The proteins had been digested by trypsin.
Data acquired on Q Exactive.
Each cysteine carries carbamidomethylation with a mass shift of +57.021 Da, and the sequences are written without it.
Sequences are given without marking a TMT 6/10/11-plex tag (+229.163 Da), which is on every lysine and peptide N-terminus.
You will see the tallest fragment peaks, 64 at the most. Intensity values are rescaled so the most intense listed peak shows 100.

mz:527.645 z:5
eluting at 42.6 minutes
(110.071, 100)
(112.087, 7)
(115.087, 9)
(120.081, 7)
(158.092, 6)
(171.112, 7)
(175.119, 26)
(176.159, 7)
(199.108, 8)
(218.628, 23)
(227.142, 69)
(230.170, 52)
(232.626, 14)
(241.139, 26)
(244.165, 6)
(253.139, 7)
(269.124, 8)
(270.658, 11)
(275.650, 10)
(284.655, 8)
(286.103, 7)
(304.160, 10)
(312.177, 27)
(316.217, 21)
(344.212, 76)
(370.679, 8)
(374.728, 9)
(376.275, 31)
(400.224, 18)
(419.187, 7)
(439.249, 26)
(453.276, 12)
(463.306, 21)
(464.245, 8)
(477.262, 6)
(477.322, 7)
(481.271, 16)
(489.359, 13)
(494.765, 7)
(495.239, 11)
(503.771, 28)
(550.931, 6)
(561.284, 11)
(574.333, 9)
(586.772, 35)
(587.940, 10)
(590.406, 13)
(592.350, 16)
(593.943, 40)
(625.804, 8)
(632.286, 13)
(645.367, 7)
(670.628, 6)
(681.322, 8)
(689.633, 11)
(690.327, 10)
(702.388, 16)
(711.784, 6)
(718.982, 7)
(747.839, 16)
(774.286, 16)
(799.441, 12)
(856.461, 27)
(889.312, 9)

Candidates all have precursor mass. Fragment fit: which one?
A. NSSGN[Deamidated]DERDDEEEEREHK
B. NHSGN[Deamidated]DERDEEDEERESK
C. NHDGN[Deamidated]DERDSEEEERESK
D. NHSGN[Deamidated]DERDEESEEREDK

NHSGN[Deamidated]DERDEEDEERESK, labeled B. Ion matches (b and y): 3 for A, 21 for B, 9 for C and 16 for D.

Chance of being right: 90%
Fragment matches:
110.07: immonium H
112.09: immonium R-NH3
230.17: tag ion
232.63: b2-NH3²⁺
241.14: b2²⁺
275.65: b3-H2O²⁺
284.66: b3²⁺
304.16: b4-H2O²⁺
316.22: a1
344.21: b1
370.68: b5²⁺
374.73: y4²⁺
376.28: y1
419.19: b9³⁺
439.25: y5²⁺
453.28: a2
463.31: y2
464.25: b2-NH3
481.27: b2
494.77: y6-H2O²⁺
503.77: y6²⁺
550.93: y11³⁺
561.28: y7²⁺
574.33: y3-H2O
592.35: y3
593.94: y12³⁺
625.80: y8²⁺
632.29: y13³⁺
670.63: y14³⁺
681.32: y9-H2O²⁺
689.63: y15³⁺
690.33: y9²⁺
747.84: y10²⁺